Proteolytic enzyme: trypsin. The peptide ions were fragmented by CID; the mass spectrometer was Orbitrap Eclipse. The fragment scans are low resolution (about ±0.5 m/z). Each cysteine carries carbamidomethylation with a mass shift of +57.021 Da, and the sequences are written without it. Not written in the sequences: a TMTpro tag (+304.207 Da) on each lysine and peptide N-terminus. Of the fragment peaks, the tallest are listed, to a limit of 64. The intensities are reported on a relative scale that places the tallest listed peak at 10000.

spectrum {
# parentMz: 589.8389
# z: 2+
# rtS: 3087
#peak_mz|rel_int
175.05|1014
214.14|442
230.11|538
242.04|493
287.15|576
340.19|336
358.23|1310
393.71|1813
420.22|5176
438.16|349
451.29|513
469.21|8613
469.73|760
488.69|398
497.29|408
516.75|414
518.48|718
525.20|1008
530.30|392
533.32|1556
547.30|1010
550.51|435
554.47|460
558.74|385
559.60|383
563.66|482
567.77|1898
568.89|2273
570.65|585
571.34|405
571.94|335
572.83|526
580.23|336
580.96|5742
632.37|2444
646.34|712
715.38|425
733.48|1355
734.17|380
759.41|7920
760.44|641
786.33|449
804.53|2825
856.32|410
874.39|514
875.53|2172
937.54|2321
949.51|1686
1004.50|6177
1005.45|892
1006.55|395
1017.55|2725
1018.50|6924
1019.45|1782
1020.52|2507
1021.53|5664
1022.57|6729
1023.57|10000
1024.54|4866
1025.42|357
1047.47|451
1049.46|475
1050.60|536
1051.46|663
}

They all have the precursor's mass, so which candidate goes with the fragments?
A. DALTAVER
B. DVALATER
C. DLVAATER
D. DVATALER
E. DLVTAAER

Answer E: DLVTAAER.

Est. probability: 99%
Fragment assignments: y7 at 759.41, b7 at 1004.50, p-H2O 2+ at 580.96, b1 at 420.22, b5 at 804.53, b3 at 632.37, b6 at 875.53, b2 at 533.32, b4 at 733.48, y3-NH3 at 358.23, y1 at 175.05, y5 at 547.30, b7 13C at 1005.45, y6 at 646.34, y7 13C at 760.44, y2-NH3 at 287.15, b4-H2O at 715.38, y5-NH3 at 530.30